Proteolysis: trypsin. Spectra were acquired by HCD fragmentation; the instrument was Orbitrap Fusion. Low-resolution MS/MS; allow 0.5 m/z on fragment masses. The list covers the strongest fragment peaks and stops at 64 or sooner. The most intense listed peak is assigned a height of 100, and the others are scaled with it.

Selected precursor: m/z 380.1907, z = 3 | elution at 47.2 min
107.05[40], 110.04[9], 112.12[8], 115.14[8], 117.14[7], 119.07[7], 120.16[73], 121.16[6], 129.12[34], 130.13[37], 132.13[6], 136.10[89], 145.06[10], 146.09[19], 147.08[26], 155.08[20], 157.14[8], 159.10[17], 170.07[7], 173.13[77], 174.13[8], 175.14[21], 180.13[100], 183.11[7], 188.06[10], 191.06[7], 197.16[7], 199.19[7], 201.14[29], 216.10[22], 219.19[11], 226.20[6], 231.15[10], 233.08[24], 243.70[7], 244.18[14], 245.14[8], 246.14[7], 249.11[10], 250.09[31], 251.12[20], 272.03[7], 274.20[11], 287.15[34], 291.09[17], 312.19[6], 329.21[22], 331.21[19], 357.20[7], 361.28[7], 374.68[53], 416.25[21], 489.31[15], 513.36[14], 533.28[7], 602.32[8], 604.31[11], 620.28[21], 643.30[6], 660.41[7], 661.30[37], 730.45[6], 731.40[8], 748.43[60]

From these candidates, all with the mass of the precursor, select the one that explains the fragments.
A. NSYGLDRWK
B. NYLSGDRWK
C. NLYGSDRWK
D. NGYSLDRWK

Which one? B, NYLSGDRWK. Series b and y, matched ions: 4 for A, 8 for B, 6 for C and 4 for D.

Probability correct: 0.99
Identified fragments:
147.08 → y1
489.31 → y3
604.31 → y4
661.30 → y5
331.21 → y5^2+
748.43 → y6
374.68 → y6^2+
129.12 → y1-H2O
250.09 → a2
136.10 → Y immonium
159.10 → W immonium